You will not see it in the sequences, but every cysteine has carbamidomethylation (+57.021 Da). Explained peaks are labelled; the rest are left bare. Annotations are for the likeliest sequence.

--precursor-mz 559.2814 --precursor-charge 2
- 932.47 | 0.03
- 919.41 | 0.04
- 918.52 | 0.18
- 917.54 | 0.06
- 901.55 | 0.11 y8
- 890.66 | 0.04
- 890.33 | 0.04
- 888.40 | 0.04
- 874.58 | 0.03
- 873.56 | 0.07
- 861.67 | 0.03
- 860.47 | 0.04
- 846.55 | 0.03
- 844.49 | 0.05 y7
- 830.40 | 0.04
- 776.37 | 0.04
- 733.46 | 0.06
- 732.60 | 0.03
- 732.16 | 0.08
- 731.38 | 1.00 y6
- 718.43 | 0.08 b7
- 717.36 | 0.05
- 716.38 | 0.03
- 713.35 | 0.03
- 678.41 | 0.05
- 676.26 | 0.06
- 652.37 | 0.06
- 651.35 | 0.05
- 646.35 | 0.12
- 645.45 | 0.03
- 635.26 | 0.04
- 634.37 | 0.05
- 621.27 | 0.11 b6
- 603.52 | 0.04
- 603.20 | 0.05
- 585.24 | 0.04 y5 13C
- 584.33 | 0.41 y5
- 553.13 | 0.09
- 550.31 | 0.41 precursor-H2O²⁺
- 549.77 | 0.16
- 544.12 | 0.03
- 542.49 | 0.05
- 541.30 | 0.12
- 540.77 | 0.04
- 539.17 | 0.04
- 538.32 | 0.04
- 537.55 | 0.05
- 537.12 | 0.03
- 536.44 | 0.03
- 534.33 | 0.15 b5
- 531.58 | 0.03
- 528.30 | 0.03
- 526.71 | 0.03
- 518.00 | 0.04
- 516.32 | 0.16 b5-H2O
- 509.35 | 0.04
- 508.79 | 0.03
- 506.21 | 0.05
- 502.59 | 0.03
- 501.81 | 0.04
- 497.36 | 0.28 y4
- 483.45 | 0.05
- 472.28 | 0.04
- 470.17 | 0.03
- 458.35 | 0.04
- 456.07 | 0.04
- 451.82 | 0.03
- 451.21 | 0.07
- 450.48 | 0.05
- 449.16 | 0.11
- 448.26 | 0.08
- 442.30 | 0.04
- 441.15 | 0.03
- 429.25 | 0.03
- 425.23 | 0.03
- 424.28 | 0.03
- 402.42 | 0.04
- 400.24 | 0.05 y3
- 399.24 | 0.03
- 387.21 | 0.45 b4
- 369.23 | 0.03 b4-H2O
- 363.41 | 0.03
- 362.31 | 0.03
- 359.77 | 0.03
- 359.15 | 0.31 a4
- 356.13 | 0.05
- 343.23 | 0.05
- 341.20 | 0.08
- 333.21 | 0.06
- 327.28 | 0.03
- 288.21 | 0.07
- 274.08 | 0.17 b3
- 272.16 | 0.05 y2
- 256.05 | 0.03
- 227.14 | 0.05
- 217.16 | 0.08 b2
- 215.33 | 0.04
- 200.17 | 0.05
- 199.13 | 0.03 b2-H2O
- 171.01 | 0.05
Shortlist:
#1 SEGIFSPQPR | secure
Precursor error: -7.3 ppm
Share of listed intensity explained: 50%
Bonds covered: 7 of 9
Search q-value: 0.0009
Protein match: Peptidase S59 domain-containing protein (AB1Y20_002790, A0AB34JCT1)
Protein positions: 778-787
Precursor neutral mass: 1116.548 Da
Residues whose order the peaks leave open: S1-E2, P9-R10

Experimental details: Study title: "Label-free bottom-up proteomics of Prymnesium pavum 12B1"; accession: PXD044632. Taxonomy: Prymnesium parvum. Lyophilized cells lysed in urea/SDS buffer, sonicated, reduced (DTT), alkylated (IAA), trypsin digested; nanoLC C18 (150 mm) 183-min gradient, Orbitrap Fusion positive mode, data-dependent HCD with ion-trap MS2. Recorded for this sample: strain: 12B1; material: lyophilized cell pellet; extract: tryptic peptides (urea/SDS lysate). Digestion of the proteins employed trypsin. Fragmentation: CID; instrument: Orbitrap Fusion. MS2 resolution: low (0.5 m/z tolerance).